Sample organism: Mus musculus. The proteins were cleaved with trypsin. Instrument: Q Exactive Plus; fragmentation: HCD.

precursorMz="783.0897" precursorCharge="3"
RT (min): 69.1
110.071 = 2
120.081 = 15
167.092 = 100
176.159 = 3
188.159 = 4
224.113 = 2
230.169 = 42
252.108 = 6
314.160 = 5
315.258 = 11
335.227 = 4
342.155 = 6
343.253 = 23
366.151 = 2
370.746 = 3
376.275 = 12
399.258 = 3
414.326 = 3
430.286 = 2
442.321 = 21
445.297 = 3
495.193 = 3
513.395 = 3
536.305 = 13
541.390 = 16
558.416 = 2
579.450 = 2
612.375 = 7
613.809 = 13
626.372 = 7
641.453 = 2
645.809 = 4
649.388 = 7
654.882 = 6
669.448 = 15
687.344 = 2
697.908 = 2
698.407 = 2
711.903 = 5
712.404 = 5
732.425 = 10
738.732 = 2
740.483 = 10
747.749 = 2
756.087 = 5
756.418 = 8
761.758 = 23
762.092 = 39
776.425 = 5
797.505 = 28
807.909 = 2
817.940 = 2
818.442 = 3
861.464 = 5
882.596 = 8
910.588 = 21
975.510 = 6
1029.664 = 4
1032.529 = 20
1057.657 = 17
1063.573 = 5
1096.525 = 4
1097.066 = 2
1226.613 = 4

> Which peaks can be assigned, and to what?
immonium H (110.07), immonium F (120.08), tag ion (230.17), a1+ (315.26), b1+ (343.25), int. H[Carbamidomethyl]GN (366.15), y1+ (376.28), a2+ (414.33), b2+ (442.32), int. H[Carbamidomethyl]GNE (495.19), a3+ (513.40), y2+ (536.31), b3+ (541.39), y8-CH4SO++ (613.81), b9++ (626.37), a4+ (641.45), y8++ (645.81), y3+ (649.39), b10++ (654.88), b4+ (669.45), b11++ (711.90), b11++ isotope (712.40), y4-CH4SO+ (732.43), b5+ (740.48), prec-CH4SO+++ (761.76), prec-CH4SO+++ isotope (762.09), b12++ (776.43), b6+ (797.51), y5-CH4SO+ (861.46), a7+ (882.60), b7+ (910.59), y6-CH4SO+ (975.51), a8+ (1029.66), y7-CH4SO+ (1032.53), b8+ (1057.66), y7+ (1096.53), y8-CH4SO+ (1226.61)

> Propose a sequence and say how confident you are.
1. [TMT6plex]-LVVQAGLFH[Carbamidomethyl]GNEM[Oxidation]LC[Carbamidomethyl]K[TMT6plex] [0.90]